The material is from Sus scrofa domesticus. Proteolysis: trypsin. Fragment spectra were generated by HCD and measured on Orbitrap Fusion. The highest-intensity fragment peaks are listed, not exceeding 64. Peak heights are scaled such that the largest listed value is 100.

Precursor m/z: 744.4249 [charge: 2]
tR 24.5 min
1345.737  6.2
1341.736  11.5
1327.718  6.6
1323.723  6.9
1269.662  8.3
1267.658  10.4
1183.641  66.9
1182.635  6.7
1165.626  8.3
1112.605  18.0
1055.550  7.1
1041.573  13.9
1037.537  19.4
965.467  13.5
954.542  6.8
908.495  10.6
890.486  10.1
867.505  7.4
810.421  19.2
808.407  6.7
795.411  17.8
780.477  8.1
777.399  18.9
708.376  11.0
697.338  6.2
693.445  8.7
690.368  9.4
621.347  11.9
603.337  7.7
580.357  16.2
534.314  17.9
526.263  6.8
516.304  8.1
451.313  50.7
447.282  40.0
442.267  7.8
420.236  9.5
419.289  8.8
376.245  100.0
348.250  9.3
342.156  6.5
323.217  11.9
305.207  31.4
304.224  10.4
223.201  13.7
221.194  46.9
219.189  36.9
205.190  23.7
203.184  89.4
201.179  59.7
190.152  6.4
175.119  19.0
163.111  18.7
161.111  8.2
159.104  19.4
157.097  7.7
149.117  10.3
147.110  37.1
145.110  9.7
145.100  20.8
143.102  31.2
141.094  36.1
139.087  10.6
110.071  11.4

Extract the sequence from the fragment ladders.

The precursor, m/z 744.4249 with charge state 2+, has neutral mass 1486.835 Da.

y ladder, read from the C-terminal end, beginning with water plus a proton (19.018):
y1 451.313: +432.295 = K(+304.21)
y2 580.357: +129.044 = E
y3 693.445: +113.088 = L/I
y4 780.477: +87.032 = S
y5 867.505: +87.028 = S
y6 954.542: +87.037 = S
y7 1041.573: +87.031 = S
y8 1112.605: +71.032 = A
The whole peptide (MH+) lies 375.24 above the last y ion, matching A with the terminal +304.21

b-ion ladder, read starting at the N-terminus, from a single proton (1.007):
b1 376.245: +375.238 = A with the terminal +304.21
b2 447.282: +71.037 = A
b3 534.314: +87.032 = S
b4 621.347: +87.033 = S
b5 708.376: +87.029 = S
b6 795.411: +87.035 = S
b7 908.495: +113.084 = L/I
b8 1037.537: +129.042 = E
Subtract the last b ion from the whole peptide (MH+, less water): 432.29 = K(+304.21)

Peptide matched to the spectrum: [iTRAQ8plex]-AASSSSLEK[iTRAQ8plex], computed mass 1486.845 Da. These steps cannot tell L from I.

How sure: very high
What each peak is:
m/z 348.250: a1
m/z 376.245: b1
m/z 419.289: a2
m/z 447.282: b2
m/z 451.313: y1
m/z 516.304: b3-H2O
m/z 534.314: b3
m/z 580.357: y2
m/z 603.337: b4-H2O
m/z 621.347: b4
m/z 690.368: b5-H2O
m/z 693.445: y3
m/z 708.376: b5
m/z 777.399: b6-H2O
m/z 780.477: y4
m/z 795.411: b6
m/z 867.505: y5
m/z 890.486: b7-H2O
m/z 908.495: b7
m/z 954.542: y6
m/z 1037.537: b8
m/z 1041.573: y7
m/z 1112.605: y8